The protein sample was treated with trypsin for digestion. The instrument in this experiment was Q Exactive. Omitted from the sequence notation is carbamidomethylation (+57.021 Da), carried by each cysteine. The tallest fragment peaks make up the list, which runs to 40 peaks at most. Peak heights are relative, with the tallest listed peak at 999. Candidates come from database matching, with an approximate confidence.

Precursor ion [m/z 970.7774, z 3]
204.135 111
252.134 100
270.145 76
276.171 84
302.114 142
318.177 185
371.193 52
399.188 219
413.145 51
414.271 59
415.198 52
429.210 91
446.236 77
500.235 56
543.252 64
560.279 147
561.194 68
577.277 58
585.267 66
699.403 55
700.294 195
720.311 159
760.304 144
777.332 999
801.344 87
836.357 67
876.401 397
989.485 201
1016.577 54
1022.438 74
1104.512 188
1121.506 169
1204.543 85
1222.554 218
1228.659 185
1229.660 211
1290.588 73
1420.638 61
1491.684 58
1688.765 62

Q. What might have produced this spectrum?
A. FKWDSGDWVTPTAEWDLVGCNQNGK
Assignment confidence: 0.99

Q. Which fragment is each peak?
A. 204.135 (y2), 252.134 (internal PTA-18), 270.145 (internal PTA), 276.171 (b2), 302.114 (internal WD), 318.177 (y3), 371.193 (internal TPTA), 399.188 (internal PTAE), 415.198 (internal WDL), 429.210 (y4-17), 446.236 (y4), 543.252 (y5-17), 560.279 (y5), 577.277 (b4), 585.267 (internal PTAEW), 700.294 (internal PTAEWD), 720.311 (y6), 760.304 (y7-17), 777.332 (y7), 836.357 (b7), 876.401 (y8), 989.485 (y9), 1022.438 (b8), 1104.512 (y10), 1121.506 (b9), 1204.543 (b10-18), 1222.554 (b10), 1290.588 (y11), 1491.684 (b13), 1688.765 (y15)

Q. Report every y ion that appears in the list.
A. y2, y3, y4, y5, y6, y7, y8, y9, y10, y11 and y15.

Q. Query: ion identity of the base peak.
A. m/z 777.332 represents y7, namely the last 7 residues (GCNQNGK), charge 1+.